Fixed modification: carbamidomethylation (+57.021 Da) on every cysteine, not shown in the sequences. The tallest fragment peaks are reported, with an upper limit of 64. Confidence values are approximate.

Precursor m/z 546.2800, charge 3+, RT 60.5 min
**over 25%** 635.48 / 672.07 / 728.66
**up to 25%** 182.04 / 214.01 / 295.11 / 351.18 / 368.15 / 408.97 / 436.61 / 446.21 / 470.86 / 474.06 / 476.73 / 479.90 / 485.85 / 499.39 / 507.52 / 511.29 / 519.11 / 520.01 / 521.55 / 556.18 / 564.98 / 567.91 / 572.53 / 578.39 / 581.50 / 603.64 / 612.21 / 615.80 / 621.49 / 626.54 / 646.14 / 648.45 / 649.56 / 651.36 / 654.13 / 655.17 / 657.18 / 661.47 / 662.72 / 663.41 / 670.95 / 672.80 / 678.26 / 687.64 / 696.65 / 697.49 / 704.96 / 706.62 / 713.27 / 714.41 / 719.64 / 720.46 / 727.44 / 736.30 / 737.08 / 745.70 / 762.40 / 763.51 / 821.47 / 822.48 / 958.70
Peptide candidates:
  FM[Oxidation]TLLGHSRPIWY	99%
Mods: oxidation on M2; Calculated mass: 1635.8232 Da; Mass error: -3.1 ppm; Intensity explained: 46%; Cleavages seen: 9 of 12; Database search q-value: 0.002; Measured neutral mass: 1635.818 Da; Termini: one end was not made by the enzyme; Stretches of unproven order: L5-G6, S8-R9, P10-I11
Fragment matches: {"182.04": "y1", "295.11": "b2", "479.90": "y7++", "564.98": "y9++", "578.39": "y4", "621.49": "y10++", "635.48": "b11++", "672.07": "y11++", "719.64": "b12-H2O++", "728.66": "b12++", "745.70": "y12++", "821.47": "y6", "822.48": "y6 isotope"}

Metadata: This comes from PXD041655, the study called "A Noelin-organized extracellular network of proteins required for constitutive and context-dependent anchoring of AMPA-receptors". Species in the dataset: Mus musculus and Rattus norvegicus. Sample conditions: method: Orbitrap Elite, nanoLC-MS/MS, CID top-10, positive; genotype: Noelin-1/2/3 triple knockout; treatment: affinity purification with anti-GluA1-4 antibody mix. Proteins were proteolysed with trypsin. Fragmentation was done with CID. Fragment tolerance: 0.5 m/z.